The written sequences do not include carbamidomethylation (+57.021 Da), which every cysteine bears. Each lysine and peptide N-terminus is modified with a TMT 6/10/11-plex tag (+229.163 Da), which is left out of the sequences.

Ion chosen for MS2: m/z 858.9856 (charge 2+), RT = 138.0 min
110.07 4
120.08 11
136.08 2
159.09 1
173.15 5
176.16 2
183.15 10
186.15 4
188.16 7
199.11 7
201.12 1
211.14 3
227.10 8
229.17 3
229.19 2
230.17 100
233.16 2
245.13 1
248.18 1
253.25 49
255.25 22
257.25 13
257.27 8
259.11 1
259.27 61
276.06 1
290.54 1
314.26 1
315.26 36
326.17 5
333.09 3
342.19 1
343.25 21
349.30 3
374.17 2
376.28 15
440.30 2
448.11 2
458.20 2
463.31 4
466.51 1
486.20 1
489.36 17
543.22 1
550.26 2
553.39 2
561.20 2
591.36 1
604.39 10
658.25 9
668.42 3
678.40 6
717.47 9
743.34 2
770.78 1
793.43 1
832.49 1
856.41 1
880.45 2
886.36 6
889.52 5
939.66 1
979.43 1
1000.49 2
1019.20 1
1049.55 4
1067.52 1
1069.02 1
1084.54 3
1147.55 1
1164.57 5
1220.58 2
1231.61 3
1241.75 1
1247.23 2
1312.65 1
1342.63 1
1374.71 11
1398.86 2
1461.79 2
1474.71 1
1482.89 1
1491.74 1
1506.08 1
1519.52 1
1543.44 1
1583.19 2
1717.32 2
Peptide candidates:
- IPIDCGDIDIK [99%]
Modifications: only the fixed ones; Monoisotopic mass: 1715.9534 Da; Precursor error: +1.9 ppm; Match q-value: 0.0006; Neutral mass: 1715.957 Da; Stretches of unproven order: none
Annotated peaks: 230.17 [intact tag], 315.26 [a1], 343.25 [b1], 489.36 [y2], 376.28 [y1], 1374.71 [y10], 604.39 [y3], 717.47 [y4], 658.25 [internal PIDCGD], 326.17 [internal PID], 889.52 [y6], 1164.57 [y8], 1049.55 [y7], 668.42 [b4], 333.09 [internal DCG], 448.11 [internal DCGD], 1000.49 [b7], 553.39 [b3], 440.30 [b2], 1147.55 [y8-NH3], 832.49 [y5], 486.20 [internal PIDC], 543.22 [internal PIDCG]

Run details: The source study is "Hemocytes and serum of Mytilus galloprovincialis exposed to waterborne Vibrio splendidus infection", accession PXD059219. The analysed material came from Mytilus galloprovincialis. Conditions of this sample: run type: fraction series; material: hemocytes; tmt mix: 5 control and 5 Vibrio splendidus infected pools; fraction: high pH fraction 5. Digest: trypsin. Spectrometer: LTQ Orbitrap Elite.